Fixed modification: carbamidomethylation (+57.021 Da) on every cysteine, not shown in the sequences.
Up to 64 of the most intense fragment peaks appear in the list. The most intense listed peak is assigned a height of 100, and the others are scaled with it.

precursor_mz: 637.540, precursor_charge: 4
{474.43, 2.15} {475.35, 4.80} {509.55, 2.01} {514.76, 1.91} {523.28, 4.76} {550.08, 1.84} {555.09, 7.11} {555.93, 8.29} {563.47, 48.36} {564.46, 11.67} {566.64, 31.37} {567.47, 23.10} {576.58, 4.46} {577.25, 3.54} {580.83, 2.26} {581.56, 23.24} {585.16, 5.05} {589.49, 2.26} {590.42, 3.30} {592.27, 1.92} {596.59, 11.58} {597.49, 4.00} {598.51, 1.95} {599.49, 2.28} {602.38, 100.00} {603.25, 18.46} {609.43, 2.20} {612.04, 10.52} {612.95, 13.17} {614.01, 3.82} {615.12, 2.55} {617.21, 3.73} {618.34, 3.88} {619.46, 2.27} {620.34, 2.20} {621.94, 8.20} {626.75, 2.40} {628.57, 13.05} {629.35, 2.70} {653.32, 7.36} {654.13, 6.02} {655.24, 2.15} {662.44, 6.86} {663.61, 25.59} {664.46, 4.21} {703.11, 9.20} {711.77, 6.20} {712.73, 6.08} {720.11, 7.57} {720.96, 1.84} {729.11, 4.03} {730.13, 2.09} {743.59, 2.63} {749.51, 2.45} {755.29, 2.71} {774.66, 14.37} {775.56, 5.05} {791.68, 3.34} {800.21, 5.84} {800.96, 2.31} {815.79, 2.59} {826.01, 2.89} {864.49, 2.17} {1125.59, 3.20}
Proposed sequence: LLHGHM[Oxidation]DECLTVPSGEHGEEQR (confident)
PTMs: oxidation on M6 | Formula: C104H163N33O38S2 | Theoretical neutral mass: 2546.1278 Da | Intensity explained: 25% | Backbone bonds with an ion: 7 of 21 | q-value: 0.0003 | Protein match: Ryanodine receptor 2 (Ryr2, E9Q401) | Location: 236-257 | Taxon: Mus musculus | Residues the ladder does not order: H3-D7, E8-L10, P13-E16, G18-R22
What each peak is:
{474.43, 2.15}(n/a) {475.35, 4.80}(n/a) {509.55, 2.01}(n/a) {514.76, 1.91}(n/a) {523.28, 4.76}(n/a) {550.08, 1.84}(n/a) {555.09, 7.11}(n/a) {555.93, 8.29}(n/a) {563.47, 48.36}(y10^2+) {564.46, 11.67}(n/a) {566.64, 31.37}(n/a) {567.47, 23.10}(n/a) {576.58, 4.46}(n/a) {577.25, 3.54}(n/a) {580.83, 2.26}(n/a) {581.56, 23.24}(n/a) {585.16, 5.05}(n/a) {589.49, 2.26}(n/a) {590.42, 3.30}(n/a) {592.27, 1.92}(n/a) {596.59, 11.58}(n/a) {597.49, 4.00}(n/a) {598.51, 1.95}(n/a) {599.49, 2.28}(n/a) {602.38, 100.00}(n/a) {603.25, 18.46}(n/a) {609.43, 2.20}(n/a) {612.04, 10.52}(b10^2+) {612.95, 13.17}(y11^2+) {614.01, 3.82}(n/a) {615.12, 2.55}(n/a) {617.21, 3.73}(n/a) {618.34, 3.88}(y5) {619.46, 2.27}(n/a) {620.34, 2.20}(n/a) {621.94, 8.20}(n/a) {626.75, 2.40}(n/a) {628.57, 13.05}(n/a) {629.35, 2.70}(n/a) {653.32, 7.36}(n/a) {654.13, 6.02}(n/a) {655.24, 2.15}(n/a) {662.44, 6.86}(n/a) {663.61, 25.59}(y12^2+) {664.46, 4.21}(n/a) {703.11, 9.20}(b12-H2O^2+) {711.77, 6.20}(n/a) {712.73, 6.08}(n/a) {720.11, 7.57}(n/a) {720.96, 1.84}(n/a) {729.11, 4.03}(n/a) {730.13, 2.09}(n/a) {743.59, 2.63}(n/a) {749.51, 2.45}(n/a) {755.29, 2.71}(y6) {774.66, 14.37}(y20^3+) {775.56, 5.05}(n/a) {791.68, 3.34}(n/a) {800.21, 5.84}(n/a) {800.96, 2.31}(n/a) {815.79, 2.59}(n/a) {826.01, 2.89}(n/a) {864.49, 2.17}(y15^2+) {1125.59, 3.20}(y10)

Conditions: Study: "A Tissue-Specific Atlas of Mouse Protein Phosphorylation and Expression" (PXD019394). Source species: Mus musculus. Sample details: run type: fraction series; material: brain; extract: whole proteome, in-gel tryptic digest; fraction: 1. Peptides were generated by digestion with trypsin. Spectra were acquired by CID fragmentation; the instrument was LTQ Orbitrap. The fragment scans are low resolution (about ±0.5 m/z).